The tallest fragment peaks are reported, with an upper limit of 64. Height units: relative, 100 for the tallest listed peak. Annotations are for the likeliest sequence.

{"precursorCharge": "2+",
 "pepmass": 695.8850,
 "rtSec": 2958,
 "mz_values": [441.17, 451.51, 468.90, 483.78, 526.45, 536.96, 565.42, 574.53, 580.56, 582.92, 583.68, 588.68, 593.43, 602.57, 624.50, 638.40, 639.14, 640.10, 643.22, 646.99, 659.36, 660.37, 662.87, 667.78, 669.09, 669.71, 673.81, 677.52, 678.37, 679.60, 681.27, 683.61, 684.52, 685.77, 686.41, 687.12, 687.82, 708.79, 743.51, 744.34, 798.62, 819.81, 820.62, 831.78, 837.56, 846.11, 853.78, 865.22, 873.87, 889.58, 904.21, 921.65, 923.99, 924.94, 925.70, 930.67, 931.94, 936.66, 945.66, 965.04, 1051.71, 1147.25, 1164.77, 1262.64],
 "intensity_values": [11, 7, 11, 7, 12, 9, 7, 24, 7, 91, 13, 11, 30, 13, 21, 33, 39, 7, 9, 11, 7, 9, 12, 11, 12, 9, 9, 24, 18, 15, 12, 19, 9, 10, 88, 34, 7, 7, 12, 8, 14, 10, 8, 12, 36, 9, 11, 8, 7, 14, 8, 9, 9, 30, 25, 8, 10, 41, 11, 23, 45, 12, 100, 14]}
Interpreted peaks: y5 593.43, y7 837.56, y8 936.66, y8^2 468.90, y9 1051.71, y10 1164.77, y10^2 582.92, b6 683.61, b7 798.62, b8 945.66, y9^2 or a5 526.45, precursor-H2O^2 686.41, b6 iso1 684.52
Proposed sequence: LILDVEDFKNGK
Reliability: 99%
Other candidates: none close
Modified residues: none | Theoretical neutral mass: 1389.7504 Da | Precursor error: +3.6 ppm | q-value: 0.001 | Precursor neutral mass: 1389.755 Da

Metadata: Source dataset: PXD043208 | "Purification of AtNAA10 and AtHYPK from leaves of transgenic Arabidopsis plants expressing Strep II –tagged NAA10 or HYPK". The sample was obtained from Arabidopsis thaliana. Strep II-tagged NAA10 (in Col-0 background) and HYPK (in hypk-3 mutant background) were expressed in transgenic Arabidopsis, and the tagged proteins were affinity-purified from leaves of six-week-old short-day soil-grown plants to identify interaction partners of the N-terminal acetyltransferase A complex by mass spectrometry. Recorded for this sample: material: leaf; time: 6 weeks after germination; medium: soil, short-day; extract: Strep-Tactin XT affinity pull-down eluate. Protease for the digest: trypsin. Recorded with CID fragmentation (instrument: Q Exactive HF). Fragment tolerance: 0.5 m/z.